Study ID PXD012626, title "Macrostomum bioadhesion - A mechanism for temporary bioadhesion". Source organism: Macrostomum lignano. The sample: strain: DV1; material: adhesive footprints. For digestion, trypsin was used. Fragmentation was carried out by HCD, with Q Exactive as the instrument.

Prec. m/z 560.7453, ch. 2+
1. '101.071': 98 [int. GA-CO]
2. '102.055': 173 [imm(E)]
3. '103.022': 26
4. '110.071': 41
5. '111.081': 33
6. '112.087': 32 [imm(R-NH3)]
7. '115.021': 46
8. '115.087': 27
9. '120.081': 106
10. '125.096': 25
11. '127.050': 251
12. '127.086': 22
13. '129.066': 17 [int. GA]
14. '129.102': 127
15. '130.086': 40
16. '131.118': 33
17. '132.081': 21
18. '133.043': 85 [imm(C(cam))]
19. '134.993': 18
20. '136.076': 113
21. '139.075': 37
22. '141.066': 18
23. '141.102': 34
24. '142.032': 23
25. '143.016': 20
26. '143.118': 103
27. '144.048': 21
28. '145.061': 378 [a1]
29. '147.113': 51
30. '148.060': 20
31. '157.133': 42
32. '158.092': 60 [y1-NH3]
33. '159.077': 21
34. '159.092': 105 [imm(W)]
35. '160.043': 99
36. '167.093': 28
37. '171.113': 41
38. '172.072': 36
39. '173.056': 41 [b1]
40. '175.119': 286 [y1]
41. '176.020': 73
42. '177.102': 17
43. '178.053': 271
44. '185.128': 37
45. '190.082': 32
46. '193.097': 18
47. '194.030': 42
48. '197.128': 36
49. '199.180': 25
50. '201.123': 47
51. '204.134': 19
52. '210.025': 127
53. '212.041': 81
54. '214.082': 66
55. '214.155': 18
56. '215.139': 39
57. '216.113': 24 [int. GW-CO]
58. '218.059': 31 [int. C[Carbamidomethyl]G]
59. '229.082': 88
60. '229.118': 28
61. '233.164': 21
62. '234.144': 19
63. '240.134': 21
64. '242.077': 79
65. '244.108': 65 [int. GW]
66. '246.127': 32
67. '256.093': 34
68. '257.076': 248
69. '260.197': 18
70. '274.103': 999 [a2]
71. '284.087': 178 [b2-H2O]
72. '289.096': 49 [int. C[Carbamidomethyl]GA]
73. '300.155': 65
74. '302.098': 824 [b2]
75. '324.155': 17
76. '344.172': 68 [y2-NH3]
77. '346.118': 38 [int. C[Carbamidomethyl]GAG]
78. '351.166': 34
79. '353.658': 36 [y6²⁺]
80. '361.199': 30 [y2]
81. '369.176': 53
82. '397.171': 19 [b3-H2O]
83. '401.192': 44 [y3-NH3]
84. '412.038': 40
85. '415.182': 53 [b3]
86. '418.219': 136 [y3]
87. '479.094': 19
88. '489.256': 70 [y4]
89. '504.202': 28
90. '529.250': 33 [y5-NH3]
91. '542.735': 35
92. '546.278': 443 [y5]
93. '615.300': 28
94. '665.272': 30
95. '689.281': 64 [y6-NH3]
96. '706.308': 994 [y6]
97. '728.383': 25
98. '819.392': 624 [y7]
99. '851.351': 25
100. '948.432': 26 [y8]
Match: [Carbamidomethyl]-DEIC[Carbamidomethyl]GAGWR
Assignment confidence: likely, 80%
Alternative assignments: D[Carbamidomethyl]EIC[Carbamidomethyl]GAGWR - unlikely, 10%
Too few site-determining ions to place the modification firmly.
Measured neutral mass: 1119.476 Da